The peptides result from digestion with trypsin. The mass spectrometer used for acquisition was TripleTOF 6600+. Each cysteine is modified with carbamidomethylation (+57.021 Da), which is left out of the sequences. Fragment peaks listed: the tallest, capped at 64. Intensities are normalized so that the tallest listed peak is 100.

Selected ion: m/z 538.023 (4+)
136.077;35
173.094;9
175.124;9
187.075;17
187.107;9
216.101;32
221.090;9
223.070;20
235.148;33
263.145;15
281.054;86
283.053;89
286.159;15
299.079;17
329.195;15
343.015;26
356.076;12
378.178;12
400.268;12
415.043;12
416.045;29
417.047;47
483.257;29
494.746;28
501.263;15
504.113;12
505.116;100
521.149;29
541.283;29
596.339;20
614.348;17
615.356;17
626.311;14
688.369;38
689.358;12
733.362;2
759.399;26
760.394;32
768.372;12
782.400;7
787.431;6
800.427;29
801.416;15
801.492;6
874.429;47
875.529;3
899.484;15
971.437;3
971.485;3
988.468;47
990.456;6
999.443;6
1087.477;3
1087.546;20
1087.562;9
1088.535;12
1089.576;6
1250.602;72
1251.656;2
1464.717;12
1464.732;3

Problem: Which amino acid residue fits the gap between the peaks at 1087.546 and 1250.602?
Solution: Spacing 163.056 -> tyrosine (Y), residue mass 163.063.

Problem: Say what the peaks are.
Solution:
ion	m/z
y1 +R	175.124
y5	541.283
y6 +F	688.369
y7 +A	759.399
y8 +D	874.429
y9 +N	988.468
y9++	494.746
y10 +V	1087.546
y11 +Y	1250.602
y13 +DV	1464.717
y14++ +A	768.372
b2 +SQ	216.101
b5 +LTA	501.263
b6 +L	614.348
b8 +AD	800.427
b9 +V	899.484
y9-NH3	971.437
b5-H2O	483.257
b6-H2O	596.339
b8-H2O	782.400
Imm-Y	136.077

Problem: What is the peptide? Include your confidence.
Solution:
- SQLTALADVYVNDAFGTAHR [99%]

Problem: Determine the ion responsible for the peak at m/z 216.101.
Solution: The m/z 216.101 peak is b2, meaning the first 2 residues (SQ), charge 1+.

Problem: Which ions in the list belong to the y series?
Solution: y1, y5, y6, y7, y8, y9, y10, y11, y13 and y14.